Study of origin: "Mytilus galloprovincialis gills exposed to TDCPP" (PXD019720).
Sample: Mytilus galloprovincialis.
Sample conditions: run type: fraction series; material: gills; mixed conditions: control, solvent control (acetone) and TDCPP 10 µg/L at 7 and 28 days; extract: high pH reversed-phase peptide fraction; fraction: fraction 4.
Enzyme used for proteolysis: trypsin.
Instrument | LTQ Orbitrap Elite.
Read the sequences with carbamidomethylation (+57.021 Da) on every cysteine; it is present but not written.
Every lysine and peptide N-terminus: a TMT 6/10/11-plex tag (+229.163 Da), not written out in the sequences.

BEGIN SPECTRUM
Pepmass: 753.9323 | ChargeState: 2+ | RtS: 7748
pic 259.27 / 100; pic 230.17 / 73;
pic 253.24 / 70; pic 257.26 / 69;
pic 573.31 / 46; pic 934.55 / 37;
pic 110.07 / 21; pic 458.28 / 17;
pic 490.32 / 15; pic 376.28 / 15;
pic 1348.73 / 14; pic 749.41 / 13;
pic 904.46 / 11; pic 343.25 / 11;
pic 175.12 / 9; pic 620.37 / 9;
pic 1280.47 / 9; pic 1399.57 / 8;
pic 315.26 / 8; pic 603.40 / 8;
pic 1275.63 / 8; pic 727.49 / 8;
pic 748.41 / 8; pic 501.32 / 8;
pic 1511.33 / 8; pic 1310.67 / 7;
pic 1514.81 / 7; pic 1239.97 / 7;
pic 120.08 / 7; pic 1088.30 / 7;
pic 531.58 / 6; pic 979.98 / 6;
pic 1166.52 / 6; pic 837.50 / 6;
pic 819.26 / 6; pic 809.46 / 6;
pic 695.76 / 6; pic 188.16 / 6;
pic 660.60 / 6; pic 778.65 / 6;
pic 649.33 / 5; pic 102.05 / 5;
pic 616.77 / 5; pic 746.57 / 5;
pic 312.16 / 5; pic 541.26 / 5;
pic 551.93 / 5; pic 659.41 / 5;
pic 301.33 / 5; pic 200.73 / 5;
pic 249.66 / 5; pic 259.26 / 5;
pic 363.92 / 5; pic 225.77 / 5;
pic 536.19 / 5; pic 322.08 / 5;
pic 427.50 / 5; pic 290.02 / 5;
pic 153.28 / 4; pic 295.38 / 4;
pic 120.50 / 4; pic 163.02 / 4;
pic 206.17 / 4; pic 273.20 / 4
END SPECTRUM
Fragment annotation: F immonium at 120.08 | intact tag at 230.17 | a1 at 315.26 | b1 at 343.25 | y1 at 376.28 | b2 at 458.28 | y2 at 490.32 | b3 at 573.31 | y3 at 603.40 | y5 at 837.50 | b6 at 904.46 | y6 at 934.55
Possible identities:
- IDDPSFINK [0.99]
Modified residues: only the fixed ones | Theoretical neutral mass: 1505.8495 Da | Bond coverage: 7 of 8 | Source protein: NADPH-ferrihemoprotein reductase (MGAL_10B064900, A0A8B6F0F2) | Location: 70-78 | Residues the ladder does not order: S5-F6